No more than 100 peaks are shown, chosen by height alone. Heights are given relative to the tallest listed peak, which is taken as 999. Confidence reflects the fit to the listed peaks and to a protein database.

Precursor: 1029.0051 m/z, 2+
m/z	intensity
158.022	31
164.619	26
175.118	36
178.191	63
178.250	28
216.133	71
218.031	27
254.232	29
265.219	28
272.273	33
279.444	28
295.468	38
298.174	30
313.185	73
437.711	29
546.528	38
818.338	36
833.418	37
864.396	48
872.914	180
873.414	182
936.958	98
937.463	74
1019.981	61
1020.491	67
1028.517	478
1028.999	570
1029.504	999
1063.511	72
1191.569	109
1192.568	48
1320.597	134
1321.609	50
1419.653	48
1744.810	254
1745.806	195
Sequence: PSKPGGNVEGATQSLAEQMR (90%)
Chemical formula: C84H141N27O31S
Mass error: -2.5 ppm
Intensity explained: 69%
Bonds covered: 5 of 19
Source protein: Sequestosome-1 (SQSTM1, Q13501)
Protein positions: 293-312
Species: Homo sapiens
Residues the ladder does not order: P1-S2, P4-E9, G10-A11, T12-M19
Fragment ions: y1 175.118, internal SK 216.133, b3 313.185, y17-NH3++ 864.396, y17++ 872.914, y17++ isotope 873.414, y18++ 936.958, y18++ isotope 937.463, prec++ 1028.999, prec++ isotope 1029.504, y9 1063.511, y11 1191.569, y11 isotope 1192.568, y17 1744.810, y17 isotope 1745.806

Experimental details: The sample originates from Homo sapiens. Recorded for this sample: material: retinal pigment epithelium, organelle-enriched fraction; clinical group: no AMD (Minnesota Grading System stage 1). enzyme=trypsin. Measurements were performed with Orbitrap Fusion Lumos as the instrument.